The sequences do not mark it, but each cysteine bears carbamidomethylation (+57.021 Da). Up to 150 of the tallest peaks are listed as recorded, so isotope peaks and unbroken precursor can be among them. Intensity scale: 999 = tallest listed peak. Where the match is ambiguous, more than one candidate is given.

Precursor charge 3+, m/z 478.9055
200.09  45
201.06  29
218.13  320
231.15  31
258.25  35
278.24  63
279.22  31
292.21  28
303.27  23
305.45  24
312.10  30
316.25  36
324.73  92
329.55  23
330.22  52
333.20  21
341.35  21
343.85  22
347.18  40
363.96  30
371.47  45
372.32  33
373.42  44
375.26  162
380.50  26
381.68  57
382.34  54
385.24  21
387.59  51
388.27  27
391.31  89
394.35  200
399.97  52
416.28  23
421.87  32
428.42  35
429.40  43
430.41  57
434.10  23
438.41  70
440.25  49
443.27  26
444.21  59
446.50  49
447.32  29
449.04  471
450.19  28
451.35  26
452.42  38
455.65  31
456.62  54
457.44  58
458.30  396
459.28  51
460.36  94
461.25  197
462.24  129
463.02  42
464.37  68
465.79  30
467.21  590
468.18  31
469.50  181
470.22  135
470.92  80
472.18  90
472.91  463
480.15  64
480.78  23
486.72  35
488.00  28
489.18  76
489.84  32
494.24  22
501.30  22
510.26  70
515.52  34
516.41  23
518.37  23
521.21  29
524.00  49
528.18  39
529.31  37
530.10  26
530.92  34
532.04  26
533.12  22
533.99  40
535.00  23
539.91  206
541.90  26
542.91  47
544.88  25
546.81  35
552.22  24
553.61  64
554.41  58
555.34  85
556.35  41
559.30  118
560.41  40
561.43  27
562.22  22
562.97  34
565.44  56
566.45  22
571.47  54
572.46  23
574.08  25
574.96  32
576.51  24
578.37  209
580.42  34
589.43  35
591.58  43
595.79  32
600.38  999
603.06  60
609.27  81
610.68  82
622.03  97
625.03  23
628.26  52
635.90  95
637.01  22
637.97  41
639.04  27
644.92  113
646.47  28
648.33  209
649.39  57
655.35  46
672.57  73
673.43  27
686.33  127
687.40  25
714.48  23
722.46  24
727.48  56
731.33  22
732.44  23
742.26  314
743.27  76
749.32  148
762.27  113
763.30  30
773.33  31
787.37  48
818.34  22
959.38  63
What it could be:
1) KETVPMTWEDAK (probable, 90%)
Mods: none | Theoretical neutral mass: 1433.6861 Da | Precursor error: +6.0 ppm | Precursor neutral mass: 1433.695 Da | Residues the ladder does not order: K1-V4, A11-K12
Annotated peaks:
b10-H2O++ 600.38
prec-H2O+++ 472.91
b4 458.30
y2 218.13
y5 648.33
b7++ 394.35
y6++ 375.26
y6 749.32
y4 462.24
b6 686.33
b11++ or y11-H2O++ 644.92
b11-H2O++ 635.90
y5++ 324.73
b5 555.34
b10++ 609.27
y5 iso1 649.39
b4 iso1 459.28
b7 787.37
b5 iso1 556.35
b6 iso1 687.40
y3 333.20

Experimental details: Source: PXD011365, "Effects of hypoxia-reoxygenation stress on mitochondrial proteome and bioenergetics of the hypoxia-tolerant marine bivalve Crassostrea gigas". Sample origin: Magallana gigas. Recorded for this sample: material: gill mitochondria; extract: phosphoprotein-enriched mitochondrial proteins. The digest was prepared with trypsin. Precursors were fragmented using CID. Fragment masses are of low resolution, good to about 0.5 m/z.